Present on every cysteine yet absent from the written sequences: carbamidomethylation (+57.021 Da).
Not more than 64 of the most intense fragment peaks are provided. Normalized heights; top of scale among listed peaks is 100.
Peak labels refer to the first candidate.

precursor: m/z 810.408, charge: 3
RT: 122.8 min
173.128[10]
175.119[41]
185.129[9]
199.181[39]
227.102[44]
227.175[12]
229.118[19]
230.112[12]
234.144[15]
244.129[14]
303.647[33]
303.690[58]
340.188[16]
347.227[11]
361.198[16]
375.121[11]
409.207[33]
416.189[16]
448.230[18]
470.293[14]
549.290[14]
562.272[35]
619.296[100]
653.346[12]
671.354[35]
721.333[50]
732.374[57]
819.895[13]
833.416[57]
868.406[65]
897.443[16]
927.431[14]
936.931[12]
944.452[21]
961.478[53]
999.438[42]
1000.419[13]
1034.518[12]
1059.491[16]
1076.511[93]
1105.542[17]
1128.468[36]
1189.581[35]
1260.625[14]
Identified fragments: y2+ at 234.144; y3+ at 347.227; y5+ at 549.290; y7+ at 721.333; y8+ at 868.406; y9+ at 999.438; y10+ at 1128.468; b2+ at 227.175; b5+ at 470.293; a2+ at 199.181; internal SGV at 244.129
Possible sequences: {"LISGVLAGQDFTVEMFGDDSLSK": "90%"}
Formula: C107H169N25O37S
Explained intensity: 24%
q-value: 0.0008
From protein: 3-phosphoshikimate 1-carboxyvinyltransferase (aroA, Q8DUV8)
Location: 97-119
Neutral mass: 2428.202 Da
Residues whose order the peaks leave open: S3-V5, L6-V13, G17-D18, D19-S20, S22-K23
Probable second peptide in the scan: WTQIAAPELSAALDQTIGNSWR, charge 3, m/z 810.08; its peaks: y1+ at 175.119; y2+ at 361.198; b3+ at 416.189; y3+ at 448.230; y4+ at 562.272; y5+ at 619.296; y6+ at 732.374; b8+ at 897.443; y8+ at 961.478; y9+ at 1076.511; y11+ at 1260.625

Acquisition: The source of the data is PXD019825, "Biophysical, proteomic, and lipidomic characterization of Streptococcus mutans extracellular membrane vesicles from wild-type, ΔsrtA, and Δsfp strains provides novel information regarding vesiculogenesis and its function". The sample under study is from Streptococcus mutans serotype C. Sample conditions: material: cytoplasmic membrane; medium: Terleckyj defined medium; genotype: wild type. Enzyme used for proteolysis: trypsin. Measured on Q Exactive HF.